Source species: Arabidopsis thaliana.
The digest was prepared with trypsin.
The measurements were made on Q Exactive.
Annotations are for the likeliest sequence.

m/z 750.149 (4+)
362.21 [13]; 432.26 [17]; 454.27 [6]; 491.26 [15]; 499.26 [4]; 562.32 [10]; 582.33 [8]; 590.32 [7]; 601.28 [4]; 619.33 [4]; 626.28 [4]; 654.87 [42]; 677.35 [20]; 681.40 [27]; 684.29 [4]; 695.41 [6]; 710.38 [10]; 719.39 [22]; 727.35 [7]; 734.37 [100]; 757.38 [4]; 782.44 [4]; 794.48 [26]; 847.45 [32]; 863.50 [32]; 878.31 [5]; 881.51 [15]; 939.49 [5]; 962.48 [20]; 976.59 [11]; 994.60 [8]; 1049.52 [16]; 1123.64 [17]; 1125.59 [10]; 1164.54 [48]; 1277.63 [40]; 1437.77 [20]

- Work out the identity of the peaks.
    362.21 y3
  590.32 y5
  677.35 y6
  734.37 y7
  847.45 y8
  962.48 y9
  1049.52 y10
  1164.54 y11
  1277.63 y12
  681.40 b8
  794.48 b9
  881.51 b10
  994.60 b11
  1123.64 b12
  1437.77 b15
  863.50 b10-H2O
  976.59 b11-H2O

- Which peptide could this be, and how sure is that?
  {"VPIAATGAISIENAEIAVLDSDIGSVESQK": "98%"}